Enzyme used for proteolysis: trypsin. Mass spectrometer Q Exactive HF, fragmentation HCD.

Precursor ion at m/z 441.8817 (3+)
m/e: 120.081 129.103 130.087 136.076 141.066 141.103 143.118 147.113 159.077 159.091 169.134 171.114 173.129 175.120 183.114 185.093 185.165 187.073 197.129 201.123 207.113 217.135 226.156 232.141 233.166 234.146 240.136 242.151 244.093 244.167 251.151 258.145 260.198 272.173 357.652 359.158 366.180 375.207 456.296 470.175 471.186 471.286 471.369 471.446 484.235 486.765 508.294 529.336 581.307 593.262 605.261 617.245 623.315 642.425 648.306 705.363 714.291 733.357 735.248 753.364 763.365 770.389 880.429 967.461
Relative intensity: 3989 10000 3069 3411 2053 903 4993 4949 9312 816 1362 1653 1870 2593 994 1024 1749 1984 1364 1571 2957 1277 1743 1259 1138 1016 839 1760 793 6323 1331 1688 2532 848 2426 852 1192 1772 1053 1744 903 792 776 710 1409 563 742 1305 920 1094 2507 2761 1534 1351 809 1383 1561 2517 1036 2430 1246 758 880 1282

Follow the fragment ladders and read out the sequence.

The precursor, m/z 441.8817 with charge state 3+, has neutral mass 1322.623 Da.

y ladder (C-terminus first), start = water + proton (19.018):
y1 147.113: +128.095 = K
y2 244.167: +97.054 = P
y3 375.207: +131.040 = M
y5 605.261: +230.054 = maybe D + D
y6 733.357: +128.096 = K
y7 880.429: +147.072 = F
y8 967.461: +87.032 = S
Subtract the last y ion from the whole peptide (MH+): 356.17 = a stretch that the mass alone does not identify

b-ion series, N-terminus onward, starting at 1.007 (a proton):
b ion 187.073: +186.066 = perhaps W, or A + D, or E + G (order unknown)
b ion 244.093: +57.020 = G

Across the two ladders, b 244.093 to the complement of y 967.461: 113.08 = L/I

What the steps support is (186.066 Da)GLSFK(230.054 Da)MPK; they leave the rest open. L stands for leucine or isoleucine, which have the same mass.

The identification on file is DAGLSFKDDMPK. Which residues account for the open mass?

The gap of 186.066 is DA, calculated 186.064.
The gap of 230.054 is DD, calculated 230.054.
Total: 1322.618 Da calculated, 1322.623 Da from the precursor.

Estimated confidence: confident, 99%
Peak labels:
F immonium: 120.081
y1-H2O: 129.103
y1-NH3: 130.087
y1: 147.113
a2: 159.077
b2: 187.073
y2-H2O: 226.156
int GLS-H2O: 240.136
int AGL: 242.151
b3: 244.093
y2: 244.167
int GLS: 258.145
int KDD: 359.158
y3: 375.207
y8++: 484.235
y5: 605.261
y6: 733.357
y7: 880.429
y8: 967.461